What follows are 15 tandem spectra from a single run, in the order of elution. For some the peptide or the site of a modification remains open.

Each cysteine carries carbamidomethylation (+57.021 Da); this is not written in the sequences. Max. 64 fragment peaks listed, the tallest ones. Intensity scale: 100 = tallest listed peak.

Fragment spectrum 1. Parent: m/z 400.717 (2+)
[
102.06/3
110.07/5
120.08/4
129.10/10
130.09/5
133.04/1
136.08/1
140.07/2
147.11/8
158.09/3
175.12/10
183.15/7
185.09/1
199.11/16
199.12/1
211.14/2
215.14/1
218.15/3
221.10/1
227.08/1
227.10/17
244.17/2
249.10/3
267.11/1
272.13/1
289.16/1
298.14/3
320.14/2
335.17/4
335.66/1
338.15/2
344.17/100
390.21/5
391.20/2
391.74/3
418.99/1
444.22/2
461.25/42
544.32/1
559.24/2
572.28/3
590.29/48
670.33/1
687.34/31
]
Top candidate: IPEATNR (99%)
Share of listed intensity explained: 82%
Measured neutral mass: 799.419 Da
Explained peaks:
m/z 175.12: y1
m/z 289.16: y2
m/z 390.21: y3
m/z 461.25: y4
m/z 590.29: y5
m/z 687.34: y6
m/z 344.17: y6^2+
m/z 211.14: b2
m/z 158.09: y1-NH3
m/z 272.13: y2-NH3
m/z 444.22: y4-NH3
m/z 572.28: y5-H2O
m/z 335.17: y6-H2O^2+
m/z 335.66: y6-NH3^2+
m/z 183.15: a2
m/z 199.11: int(PE-CO)
m/z 227.10: int(PE)
m/z 298.14: int(PEA)
m/z 102.06: E immonium

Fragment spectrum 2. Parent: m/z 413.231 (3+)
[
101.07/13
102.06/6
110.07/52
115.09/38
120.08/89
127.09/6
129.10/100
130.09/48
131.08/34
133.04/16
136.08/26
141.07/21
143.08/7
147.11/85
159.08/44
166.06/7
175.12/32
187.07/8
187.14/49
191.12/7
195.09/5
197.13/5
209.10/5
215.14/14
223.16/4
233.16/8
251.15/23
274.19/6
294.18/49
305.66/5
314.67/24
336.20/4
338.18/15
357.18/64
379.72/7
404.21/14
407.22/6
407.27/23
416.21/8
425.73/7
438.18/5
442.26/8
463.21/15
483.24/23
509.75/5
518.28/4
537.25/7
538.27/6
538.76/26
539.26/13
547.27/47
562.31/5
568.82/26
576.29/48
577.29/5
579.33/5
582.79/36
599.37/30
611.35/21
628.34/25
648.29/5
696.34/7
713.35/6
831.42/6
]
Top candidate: KESACVRLFK (65%)
Measured neutral mass: 1236.671 Da
Explained peaks:
m/z 147.11: y1
m/z 294.18: y2
m/z 407.27: y3
m/z 416.21: b4
m/z 831.42: b7
m/z 129.10: y1-H2O
m/z 130.09: y1-NH3
m/z 102.06: E immonium
m/z 120.08: F immonium
m/z 133.04: C(cam) immonium

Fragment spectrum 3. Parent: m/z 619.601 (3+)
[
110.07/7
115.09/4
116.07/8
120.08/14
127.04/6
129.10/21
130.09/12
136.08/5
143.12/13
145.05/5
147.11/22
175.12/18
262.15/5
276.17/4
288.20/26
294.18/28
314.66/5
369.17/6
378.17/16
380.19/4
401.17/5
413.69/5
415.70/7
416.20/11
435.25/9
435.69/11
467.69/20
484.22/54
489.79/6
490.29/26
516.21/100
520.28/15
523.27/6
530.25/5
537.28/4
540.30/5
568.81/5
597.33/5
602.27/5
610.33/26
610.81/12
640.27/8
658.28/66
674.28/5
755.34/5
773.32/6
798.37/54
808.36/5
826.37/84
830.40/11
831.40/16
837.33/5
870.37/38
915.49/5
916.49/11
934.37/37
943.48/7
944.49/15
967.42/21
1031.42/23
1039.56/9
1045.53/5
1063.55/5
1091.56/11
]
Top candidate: ERDEAGPAPPCM[Oxidation]MHSR (90%); alternatively ERDEAGPAPPCMM[Oxidation]HSR (5%)
Share of listed intensity explained: 59%
Measured neutral mass: 1855.781 Da
Explained peaks under the best match:
m/z 175.12: y1
m/z 262.15: y2
m/z 530.25: y4
m/z 934.37: y7
m/z 467.69: y7^2+
m/z 1031.42: y8
m/z 516.21: y8^2+
m/z 401.17: b3
m/z 658.28: b6
m/z 755.34: b7
m/z 378.17: b7^2+
m/z 826.37: b8
m/z 413.69: b8^2+
m/z 773.32: y6-CH4SO
m/z 870.37: y7-CH4SO
m/z 435.69: y7-CH4SO^2+
m/z 967.42: y8-CH4SO
m/z 484.22: y8-CH4SO^2+
m/z 640.27: b6-H2O
m/z 369.17: b7-H2O^2+
m/z 808.36: b8-H2O
m/z 798.37: a8
m/z 110.07: H immonium

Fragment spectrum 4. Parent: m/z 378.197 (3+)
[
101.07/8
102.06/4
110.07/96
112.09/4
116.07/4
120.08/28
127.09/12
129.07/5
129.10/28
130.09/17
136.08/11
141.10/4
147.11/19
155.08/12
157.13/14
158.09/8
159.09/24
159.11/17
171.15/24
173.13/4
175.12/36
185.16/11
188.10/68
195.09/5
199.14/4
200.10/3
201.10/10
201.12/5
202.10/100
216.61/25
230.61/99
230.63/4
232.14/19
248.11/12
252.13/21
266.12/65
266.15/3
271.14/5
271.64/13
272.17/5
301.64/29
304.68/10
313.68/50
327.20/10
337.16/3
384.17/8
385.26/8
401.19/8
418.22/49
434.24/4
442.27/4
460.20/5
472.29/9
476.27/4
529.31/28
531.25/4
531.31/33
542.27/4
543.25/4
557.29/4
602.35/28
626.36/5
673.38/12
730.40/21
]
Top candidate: HGAHGAALWGR (99%)
Share of listed intensity explained: 55%
Measured neutral mass: 1131.569 Da
Explained peaks:
m/z 175.12: y1
m/z 232.14: y2
m/z 418.22: y3
m/z 531.31: y4
m/z 266.15: y4^2+
m/z 673.38: y6
m/z 730.40: y7
m/z 434.24: y8^2+
m/z 195.09: b2
m/z 266.12: b3
m/z 202.10: b4^2+
m/z 460.20: b5
m/z 230.61: b5^2+
m/z 301.64: b7^2+
m/z 158.09: y1-NH3
m/z 401.19: y3-NH3
m/z 201.10: y3-NH3^2+
m/z 248.11: b3-H2O
m/z 101.07: int(GA-CO)
m/z 129.07: int(GA)
m/z 200.10: int(GAA)
m/z 110.07: H immonium
m/z 112.09: R-NH3 immonium
m/z 159.09: W immonium

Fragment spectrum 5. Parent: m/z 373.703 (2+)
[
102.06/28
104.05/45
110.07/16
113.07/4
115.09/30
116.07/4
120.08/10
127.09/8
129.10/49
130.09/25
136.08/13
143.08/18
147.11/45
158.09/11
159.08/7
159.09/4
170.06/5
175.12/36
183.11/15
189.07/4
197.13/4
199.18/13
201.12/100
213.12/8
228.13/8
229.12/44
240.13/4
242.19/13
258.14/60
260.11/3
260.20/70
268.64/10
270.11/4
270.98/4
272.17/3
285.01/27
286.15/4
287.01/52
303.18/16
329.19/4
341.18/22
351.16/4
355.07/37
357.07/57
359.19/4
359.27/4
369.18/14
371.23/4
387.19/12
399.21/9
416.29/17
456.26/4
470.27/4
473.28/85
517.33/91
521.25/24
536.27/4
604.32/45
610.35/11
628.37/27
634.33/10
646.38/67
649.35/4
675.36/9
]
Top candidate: AAMGLGAR (80%)
Measured neutral mass: 745.391 Da
Explained peaks:
m/z 175.12: y1
m/z 303.18: y3
m/z 473.28: y5
m/z 604.32: y6
m/z 675.36: y7
m/z 143.08: b2
m/z 158.09: y1-NH3
m/z 286.15: y3-NH3
m/z 456.26: y5-NH3
m/z 115.09: a2
m/z 228.13: int(GLG)
m/z 260.11: int(AMG)
m/z 104.05: M immonium

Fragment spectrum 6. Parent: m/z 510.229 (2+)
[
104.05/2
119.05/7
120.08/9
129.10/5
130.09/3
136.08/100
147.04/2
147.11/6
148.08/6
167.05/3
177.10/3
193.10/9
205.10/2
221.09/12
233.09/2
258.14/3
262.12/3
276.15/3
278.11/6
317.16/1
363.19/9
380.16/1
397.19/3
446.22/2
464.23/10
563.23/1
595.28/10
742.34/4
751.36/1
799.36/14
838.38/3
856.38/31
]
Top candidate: YGGFMTSEK (99%)
Share of listed intensity explained: 91%
Measured neutral mass: 1018.443 Da
Explained peaks:
m/z 147.11: y1
m/z 276.15: y2
m/z 363.19: y3
m/z 464.23: y4
m/z 595.28: y5
m/z 742.34: y6
m/z 799.36: y7
m/z 856.38: y8
m/z 221.09: b2
m/z 278.11: b3
m/z 129.10: y1-H2O
m/z 130.09: y1-NH3
m/z 258.14: y2-H2O
m/z 446.22: y4-H2O
m/z 838.38: y8-H2O
m/z 193.10: a2
m/z 177.10: int(GF-CO)
m/z 205.10: int(GF)
m/z 233.09: int(MT)
m/z 262.12: int(GGF)
m/z 380.16: int(FMT)
m/z 104.05: M immonium
m/z 120.08: F immonium
m/z 136.08: Y immonium

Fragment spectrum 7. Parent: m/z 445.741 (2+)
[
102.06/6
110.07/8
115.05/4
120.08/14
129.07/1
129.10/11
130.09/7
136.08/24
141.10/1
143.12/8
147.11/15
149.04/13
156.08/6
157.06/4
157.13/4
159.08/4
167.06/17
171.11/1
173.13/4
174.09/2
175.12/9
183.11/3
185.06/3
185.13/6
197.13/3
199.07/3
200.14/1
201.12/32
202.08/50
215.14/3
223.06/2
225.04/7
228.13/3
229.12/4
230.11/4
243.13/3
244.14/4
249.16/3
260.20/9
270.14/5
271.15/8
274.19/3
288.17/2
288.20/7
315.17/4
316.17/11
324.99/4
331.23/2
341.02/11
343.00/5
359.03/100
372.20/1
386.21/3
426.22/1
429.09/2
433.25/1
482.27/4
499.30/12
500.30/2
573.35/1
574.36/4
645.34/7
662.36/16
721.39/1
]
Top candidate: none found
Measured neutral mass: 889.467 Da

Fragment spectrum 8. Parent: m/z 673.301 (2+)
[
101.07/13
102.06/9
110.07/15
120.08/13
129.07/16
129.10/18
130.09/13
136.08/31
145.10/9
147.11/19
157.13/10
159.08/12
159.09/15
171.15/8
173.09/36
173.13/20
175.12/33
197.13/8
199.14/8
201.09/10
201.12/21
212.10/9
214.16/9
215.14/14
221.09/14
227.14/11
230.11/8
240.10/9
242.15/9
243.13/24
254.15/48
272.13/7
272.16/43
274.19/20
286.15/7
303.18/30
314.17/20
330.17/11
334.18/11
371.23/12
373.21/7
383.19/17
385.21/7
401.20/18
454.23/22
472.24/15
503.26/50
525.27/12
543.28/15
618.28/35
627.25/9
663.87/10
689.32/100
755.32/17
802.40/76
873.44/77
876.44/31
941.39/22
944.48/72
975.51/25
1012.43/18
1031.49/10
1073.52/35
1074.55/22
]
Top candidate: YGLAWQEYCR (90%)
Share of listed intensity explained: 14%
Measured neutral mass: 1344.587 Da
Explained peaks:
m/z 175.12: y1
m/z 627.25: y4
m/z 755.32: y5
m/z 941.39: y6
m/z 1012.43: y7
m/z 221.09: b2
m/z 334.18: b3
m/z 101.07: Q immonium
m/z 102.06: E immonium
m/z 136.08: Y immonium
m/z 159.09: W immonium
Likely interfering peptide: TAVVVGTITDDVR, 2+, precursor 673.37. Ions: b2 173.09, b3 272.16, y2 274.19, b4 371.23, y8 876.44, y9 975.51

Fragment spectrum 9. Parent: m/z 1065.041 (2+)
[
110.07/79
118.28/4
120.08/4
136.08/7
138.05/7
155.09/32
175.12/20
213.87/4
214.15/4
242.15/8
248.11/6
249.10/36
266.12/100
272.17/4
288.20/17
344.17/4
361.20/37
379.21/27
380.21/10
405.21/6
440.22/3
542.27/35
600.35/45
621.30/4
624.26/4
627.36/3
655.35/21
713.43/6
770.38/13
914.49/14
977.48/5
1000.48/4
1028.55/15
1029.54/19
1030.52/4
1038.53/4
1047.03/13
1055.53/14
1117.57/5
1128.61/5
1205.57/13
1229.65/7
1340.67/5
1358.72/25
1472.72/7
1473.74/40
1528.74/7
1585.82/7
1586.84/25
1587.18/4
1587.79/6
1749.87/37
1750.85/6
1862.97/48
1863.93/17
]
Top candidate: QHLYRSIINFFVECFR (90%)
Share of listed intensity explained: 39%
Measured neutral mass: 2128.067 Da
Explained peaks:
m/z 175.12: y1
m/z 1750.85: y13
m/z 266.12: b2
m/z 379.21: b3
m/z 542.27: b4
m/z 248.11: b2-H2O
m/z 249.10: b2-NH3
m/z 361.20: b3-H2O
m/z 110.07: H immonium
m/z 120.08: F immonium
m/z 136.08: Y immonium
Likely interfering peptide: HQLYIDETVNSNIPTNLR, 2+, precursor 1064.05. Ions: y2 288.20, y5 600.35, b5 655.35, y6 713.43, b6 770.38, y9 1028.55, y14 1585.82

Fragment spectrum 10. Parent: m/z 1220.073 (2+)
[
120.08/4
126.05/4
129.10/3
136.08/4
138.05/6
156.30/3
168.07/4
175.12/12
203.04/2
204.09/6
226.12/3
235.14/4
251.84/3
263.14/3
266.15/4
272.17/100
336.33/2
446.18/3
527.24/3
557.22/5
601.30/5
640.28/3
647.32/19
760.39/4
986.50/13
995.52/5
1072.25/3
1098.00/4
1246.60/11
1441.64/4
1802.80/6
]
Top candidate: VYATTTPESDQPYPELPYDPR (90%)
Share of listed intensity explained: 72%
Measured neutral mass: 2438.131 Da
Explained peaks:
m/z 175.12: y1
m/z 272.17: y2
m/z 647.32: y5
m/z 760.39: y6
m/z 986.50: y8
m/z 1246.60: y10
m/z 1802.80: y15
m/z 263.14: b2
m/z 235.14: a2
m/z 226.12: int(QP)
m/z 557.22: int(PESDQ)
m/z 136.08: Y immonium

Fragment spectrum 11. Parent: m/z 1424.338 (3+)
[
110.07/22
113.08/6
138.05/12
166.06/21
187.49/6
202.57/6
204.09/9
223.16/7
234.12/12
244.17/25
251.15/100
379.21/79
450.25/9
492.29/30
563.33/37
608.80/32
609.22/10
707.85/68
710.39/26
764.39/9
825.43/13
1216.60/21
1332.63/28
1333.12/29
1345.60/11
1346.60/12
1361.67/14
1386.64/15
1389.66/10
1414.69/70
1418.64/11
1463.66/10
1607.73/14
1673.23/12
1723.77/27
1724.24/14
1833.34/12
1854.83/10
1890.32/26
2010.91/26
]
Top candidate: LHQLAFDTYQEFNPQTSLCFSESIPTPSNREETQQK (90%)
Share of listed intensity explained: 64%
Measured neutral mass: 4269.992 Da
Explained peaks:
m/z 1216.60: y10
m/z 608.80: y10^2+
m/z 1414.69: y12
m/z 707.85: y12^2+
m/z 764.39: y13^2+
m/z 1332.63: y23^2+
m/z 1389.66: y24^2+
m/z 1854.83: y31^2+
m/z 1386.64: y35^3+
m/z 251.15: b2
m/z 379.21: b3
m/z 492.29: b4
m/z 563.33: b5
m/z 710.39: b6
m/z 825.43: b7
m/z 223.16: a2
m/z 450.25: int(HQLA)
m/z 110.07: H immonium

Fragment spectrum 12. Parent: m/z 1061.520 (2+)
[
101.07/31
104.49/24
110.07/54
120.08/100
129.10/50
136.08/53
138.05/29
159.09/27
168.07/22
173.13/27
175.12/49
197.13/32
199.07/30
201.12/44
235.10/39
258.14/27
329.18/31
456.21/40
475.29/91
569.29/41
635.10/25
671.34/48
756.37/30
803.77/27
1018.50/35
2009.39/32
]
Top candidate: no reliable match
Measured neutral mass: 2121.025 Da

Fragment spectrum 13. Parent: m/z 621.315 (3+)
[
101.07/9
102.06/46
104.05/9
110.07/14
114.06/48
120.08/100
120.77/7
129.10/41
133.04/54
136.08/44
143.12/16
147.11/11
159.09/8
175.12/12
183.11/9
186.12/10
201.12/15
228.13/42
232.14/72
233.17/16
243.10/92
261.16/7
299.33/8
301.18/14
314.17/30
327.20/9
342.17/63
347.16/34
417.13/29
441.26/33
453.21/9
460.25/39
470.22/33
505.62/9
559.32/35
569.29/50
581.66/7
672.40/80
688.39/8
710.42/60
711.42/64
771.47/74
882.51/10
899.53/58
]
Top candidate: unidentified
Measured neutral mass: 1860.923 Da

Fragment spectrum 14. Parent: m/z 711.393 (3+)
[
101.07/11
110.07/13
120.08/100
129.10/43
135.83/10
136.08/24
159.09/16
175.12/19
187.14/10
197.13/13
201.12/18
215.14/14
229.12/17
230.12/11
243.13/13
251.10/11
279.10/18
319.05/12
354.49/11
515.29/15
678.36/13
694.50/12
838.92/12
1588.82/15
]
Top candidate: unidentified
Measured neutral mass: 2131.157 Da

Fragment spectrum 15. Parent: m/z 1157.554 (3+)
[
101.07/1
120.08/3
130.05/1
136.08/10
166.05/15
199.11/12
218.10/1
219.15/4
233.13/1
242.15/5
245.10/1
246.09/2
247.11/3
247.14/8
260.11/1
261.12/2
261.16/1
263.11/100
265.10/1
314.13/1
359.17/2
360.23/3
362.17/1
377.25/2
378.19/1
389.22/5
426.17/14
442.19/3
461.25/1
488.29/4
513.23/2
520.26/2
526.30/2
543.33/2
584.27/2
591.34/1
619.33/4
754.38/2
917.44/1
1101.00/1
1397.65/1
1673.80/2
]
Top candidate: VFLQMPSEQAAGLYAGQYVHSSFSGYLLYPM[Oxidation] (60%)
Measured neutral mass: 3469.640 Da
Explained peaks:
m/z 166.05: y1
m/z 263.11: y2
m/z 426.17: y3
m/z 247.14: b2
m/z 360.23: b3
m/z 488.29: b4
m/z 619.33: b5
m/z 199.11: y2-CH4SO
m/z 245.10: y2-H2O
m/z 362.17: y3-CH4SO
m/z 219.15: a2
m/z 591.34: a5
m/z 233.13: int(YP-CO)
m/z 242.15: int(LQ)
m/z 260.11: int(QM)
m/z 261.12: int(YP)
m/z 261.16: int(FL)
m/z 314.13: int(PSE)
m/z 389.22: int(FLQ)
m/z 442.19: int(PSEQ)
m/z 513.23: int(PSEQA)
m/z 520.26: int(FLQM)
m/z 584.27: int(PSEQAA)
m/z 101.07: Q immonium
m/z 120.08: F immonium
m/z 136.08: Y immonium

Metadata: The sample analysed here came from Homo sapiens. The sample: material: tumor tissue; clinical group: adamantinomatous craniopharyngioma. Protease for the digest: trypsin. Fragmentation: HCD; instrument: Q Exactive Plus.